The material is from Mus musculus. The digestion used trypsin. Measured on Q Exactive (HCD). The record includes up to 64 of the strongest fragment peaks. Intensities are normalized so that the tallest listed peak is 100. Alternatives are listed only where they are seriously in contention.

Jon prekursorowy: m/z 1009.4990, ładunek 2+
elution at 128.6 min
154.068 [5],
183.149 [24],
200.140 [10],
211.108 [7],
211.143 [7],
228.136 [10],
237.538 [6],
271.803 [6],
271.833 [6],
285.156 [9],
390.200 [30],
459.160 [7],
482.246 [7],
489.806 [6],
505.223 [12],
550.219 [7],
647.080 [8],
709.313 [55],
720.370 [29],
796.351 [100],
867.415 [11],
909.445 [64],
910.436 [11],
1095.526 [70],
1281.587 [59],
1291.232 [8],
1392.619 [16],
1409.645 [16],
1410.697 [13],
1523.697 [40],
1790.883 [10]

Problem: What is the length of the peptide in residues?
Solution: Number of residues: 18.

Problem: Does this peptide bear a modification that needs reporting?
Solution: No, none to report.

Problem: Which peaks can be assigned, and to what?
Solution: 390.200 = y4, 505.223 = y5 +D, 709.313 = y7 +GF, 796.351 = y8 +S, 909.445 = y9 +L, 1095.526 = y10 +W, 1281.587 = y11 +W, 1409.645 = y12 +Q, 1523.697 = y13 +N, 867.415 = y15^2+ +PI, 1790.883 = y16 +G, 228.136 = b2 +NL, 285.156 = b3 +G, 1392.619 = y12-NH3, 211.108 = b2-NH3, 720.370 = b7-NH3, 200.140 = a2, 183.149 = internal PI-CO, 211.143 = internal PI

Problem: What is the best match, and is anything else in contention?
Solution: NLGPINQWWLSGFDGGEK - 99%

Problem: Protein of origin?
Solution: DNA (cytosine-5)-methyltransferase 1 (Dnmt1, P13864), residues 463 to 480.